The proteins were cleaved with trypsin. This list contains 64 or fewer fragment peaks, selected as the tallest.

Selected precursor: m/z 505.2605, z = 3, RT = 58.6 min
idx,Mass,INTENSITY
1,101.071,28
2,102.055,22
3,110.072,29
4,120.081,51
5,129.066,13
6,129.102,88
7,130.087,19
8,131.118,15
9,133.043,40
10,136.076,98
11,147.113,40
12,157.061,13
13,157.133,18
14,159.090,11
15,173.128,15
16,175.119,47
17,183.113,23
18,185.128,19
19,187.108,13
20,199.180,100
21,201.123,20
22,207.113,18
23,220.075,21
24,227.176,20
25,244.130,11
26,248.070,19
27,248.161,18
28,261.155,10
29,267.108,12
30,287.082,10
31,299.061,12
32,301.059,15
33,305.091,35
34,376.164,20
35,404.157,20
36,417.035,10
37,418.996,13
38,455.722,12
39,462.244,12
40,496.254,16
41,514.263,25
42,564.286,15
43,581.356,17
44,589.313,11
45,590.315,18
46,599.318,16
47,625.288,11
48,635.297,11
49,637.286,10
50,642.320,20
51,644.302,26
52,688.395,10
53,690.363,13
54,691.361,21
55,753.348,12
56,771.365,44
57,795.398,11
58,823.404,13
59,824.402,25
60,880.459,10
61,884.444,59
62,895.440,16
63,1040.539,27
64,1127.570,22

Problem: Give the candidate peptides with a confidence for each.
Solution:
#1 LLC[+57.0215]SGVIEQHETK 0.99

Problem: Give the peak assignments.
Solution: 147.113 is y(1), 248.161 is y(2), 514.263 is y(4), 642.320 is y(5), 771.365 is y(6), 884.444 is y(7), 1040.539 is y(9), 1127.570 is y(10), 564.286 is y(10)++, 644.302 is y(11)++, 227.176 is b(2), 129.102 is y(1)-H2O, 130.087 is y(1)-NH3, 496.254 is y(4)-H2O, 753.348 is y(6)-H2O, 635.297 is y(11)-H2O++, 199.180 is a(2), 244.130 is SGV internal, 287.082 is C[+57.0215]SG-H2O internal, 305.091 is C[+57.0215]SG internal, 404.157 is C[+57.0215]SGV internal, 101.071 is imm Q, 102.055 is imm E, 110.072 is imm H, 133.043 is imm C(cam)

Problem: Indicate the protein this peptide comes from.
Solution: Succinyl-CoA:glutarate CoA-transferase (Sugct, Q7TNE1), residues 424 to 436.

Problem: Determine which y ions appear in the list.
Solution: y1, y2, y4, y5, y6, y7, y9, y10 and y11.

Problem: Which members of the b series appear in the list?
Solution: b2.

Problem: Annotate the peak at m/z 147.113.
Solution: The annotation at m/z 147.113 is y(1), which stands for the last residue (K), charge 1+.